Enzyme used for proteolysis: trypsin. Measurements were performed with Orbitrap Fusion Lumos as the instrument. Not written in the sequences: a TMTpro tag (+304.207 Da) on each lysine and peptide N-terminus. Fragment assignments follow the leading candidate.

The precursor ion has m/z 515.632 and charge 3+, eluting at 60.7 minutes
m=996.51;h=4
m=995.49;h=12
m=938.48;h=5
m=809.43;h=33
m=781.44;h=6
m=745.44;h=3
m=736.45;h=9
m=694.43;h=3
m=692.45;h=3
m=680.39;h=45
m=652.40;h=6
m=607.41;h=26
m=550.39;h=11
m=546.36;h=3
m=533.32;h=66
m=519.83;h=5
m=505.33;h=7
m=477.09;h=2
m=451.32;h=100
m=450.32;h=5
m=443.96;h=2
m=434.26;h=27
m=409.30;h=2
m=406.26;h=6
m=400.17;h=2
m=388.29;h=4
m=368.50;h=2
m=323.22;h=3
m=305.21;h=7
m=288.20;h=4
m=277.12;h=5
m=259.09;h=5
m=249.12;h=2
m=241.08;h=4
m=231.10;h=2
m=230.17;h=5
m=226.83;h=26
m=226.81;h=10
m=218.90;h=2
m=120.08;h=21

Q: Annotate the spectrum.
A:
imm(F): 120.08
int EE-CO: 231.10
int EE-H2O: 241.08
int FE-CO: 249.12
int EE: 259.09
int FE: 277.12
cleaved tag: 305.21
a1: 406.26
b1: 434.26
y1: 451.32
a2: 505.33
b2: 533.32
y2: 550.39
y3: 607.41
a3: 652.40
b3: 680.39
y4: 736.45
a4: 781.44
b4: 809.43
b5: 938.48
b6: 995.49

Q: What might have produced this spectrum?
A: EVFEEGVK
Confidence: 99%

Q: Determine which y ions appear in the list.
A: y1, y2, y3 and y4.

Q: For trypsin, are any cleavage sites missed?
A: No, none.